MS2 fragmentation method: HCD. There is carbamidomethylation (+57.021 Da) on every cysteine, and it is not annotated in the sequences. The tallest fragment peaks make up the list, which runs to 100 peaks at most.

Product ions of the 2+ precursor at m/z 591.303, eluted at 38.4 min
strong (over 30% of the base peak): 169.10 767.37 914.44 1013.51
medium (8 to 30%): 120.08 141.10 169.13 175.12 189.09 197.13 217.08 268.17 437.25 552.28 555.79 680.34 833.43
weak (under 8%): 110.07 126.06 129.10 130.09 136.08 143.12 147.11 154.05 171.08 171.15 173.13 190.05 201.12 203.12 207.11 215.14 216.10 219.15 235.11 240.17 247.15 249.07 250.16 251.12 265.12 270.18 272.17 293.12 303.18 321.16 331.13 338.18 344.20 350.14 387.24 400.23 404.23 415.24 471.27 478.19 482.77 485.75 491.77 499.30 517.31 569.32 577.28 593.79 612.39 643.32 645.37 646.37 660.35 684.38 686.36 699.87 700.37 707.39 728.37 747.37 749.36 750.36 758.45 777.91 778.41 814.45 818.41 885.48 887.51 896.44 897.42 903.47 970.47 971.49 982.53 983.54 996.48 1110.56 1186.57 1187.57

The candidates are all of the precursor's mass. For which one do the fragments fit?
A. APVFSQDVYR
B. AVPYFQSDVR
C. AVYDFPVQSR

Option A, APVFSQDVYR.

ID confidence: 99%
Explained peaks:
120.08: F immonium
136.08: Y immonium
141.10: a2
169.10: b2
169.13: int PV-CO
175.12: y1
197.13: int PV
207.11: int FS-CO
216.10: int SQ
219.15: int VF-CO
235.11: int FS
240.17: a3
247.15: int VF
250.16: b3-H2O
268.17: b3
321.16: y2-NH3
331.13: int SQD
338.18: y2
344.20: int PVF
387.24: a4
415.24: b4
437.25: y3
478.19: int FSQD
552.28: y4
555.79: y9 2+
680.34: y5
749.36: y6-H2O
767.37: y6
896.44: y7-H2O
897.42: y7-NH3
914.44: y7
996.48: y8-NH3
1013.51: y8
1110.56: y9